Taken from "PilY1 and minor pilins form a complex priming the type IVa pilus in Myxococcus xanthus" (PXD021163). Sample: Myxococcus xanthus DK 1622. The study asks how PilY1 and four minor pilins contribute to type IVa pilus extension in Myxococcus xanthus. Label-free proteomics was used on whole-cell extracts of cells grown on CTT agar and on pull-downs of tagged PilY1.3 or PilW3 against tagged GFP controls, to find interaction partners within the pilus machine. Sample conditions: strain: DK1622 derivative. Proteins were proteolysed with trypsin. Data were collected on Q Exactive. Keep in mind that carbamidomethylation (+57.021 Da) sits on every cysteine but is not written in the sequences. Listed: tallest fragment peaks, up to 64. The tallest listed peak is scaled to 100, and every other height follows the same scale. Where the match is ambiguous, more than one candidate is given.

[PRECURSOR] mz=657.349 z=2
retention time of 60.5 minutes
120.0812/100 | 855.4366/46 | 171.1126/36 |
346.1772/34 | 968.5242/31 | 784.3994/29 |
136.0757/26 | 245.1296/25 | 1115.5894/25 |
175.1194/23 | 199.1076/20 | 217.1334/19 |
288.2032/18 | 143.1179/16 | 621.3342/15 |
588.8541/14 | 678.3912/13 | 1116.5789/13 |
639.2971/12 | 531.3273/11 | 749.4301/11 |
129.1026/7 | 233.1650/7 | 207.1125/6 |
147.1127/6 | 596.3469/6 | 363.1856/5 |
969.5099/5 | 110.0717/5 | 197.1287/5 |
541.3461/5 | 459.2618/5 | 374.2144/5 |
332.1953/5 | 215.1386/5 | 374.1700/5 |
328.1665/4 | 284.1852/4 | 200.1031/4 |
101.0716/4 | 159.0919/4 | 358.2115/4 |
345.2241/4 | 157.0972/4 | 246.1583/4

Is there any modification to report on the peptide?
No reportable modification.

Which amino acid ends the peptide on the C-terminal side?
The residue is arginine (R).

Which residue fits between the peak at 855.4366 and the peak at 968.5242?
The residue matching the gap of 113.0876 is leucine or isoleucine (L/I), residue mass 113.0841.

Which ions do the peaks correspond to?
imm(F) at 120.0812, y7 at 855.4366, a2 at 171.1126, b3 at 346.1772, y8 at 968.5242, y6 at 784.3994, imm(Y) at 136.0757, int PF at 245.1296, y9 at 1115.5894, y1 at 175.1194, b2 at 199.1076, int PF-CO at 217.1334, y2 at 288.2032, y5 at 621.3342, b4 at 459.2618, int FLA at 332.1953, b3-H2O at 328.1665, int PFL at 358.2115

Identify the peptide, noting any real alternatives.
TPFLAYFGELR [confident, 99%]

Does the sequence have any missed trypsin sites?
None present.

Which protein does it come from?
Uncharacterized protein (MXAN_2087, Q1DAK7), residues 196 to 206.

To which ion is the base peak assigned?
m/z 120.0812: imm(F), the immonium ion of phenylalanine.

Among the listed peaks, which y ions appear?
y1, y2, y5, y6, y7, y8 and y9.